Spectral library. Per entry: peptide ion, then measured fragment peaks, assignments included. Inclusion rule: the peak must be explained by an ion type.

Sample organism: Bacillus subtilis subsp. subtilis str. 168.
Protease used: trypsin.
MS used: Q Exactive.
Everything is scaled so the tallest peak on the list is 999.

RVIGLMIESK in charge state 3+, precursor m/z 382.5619
104.053	553	imm(M)
112.087	103	imm(R-17)
129.103	804	y1-18
130.086	382	y1-17
147.113	448	y1
234.146	827	y2
256.175	101	b2
341.263	109	a3
345.175	265	y3-18
363.182	627	y3
426.280	999	b4
476.271	341	y4
511.368	435	a5
539.365	469	b5
Confidence: 99%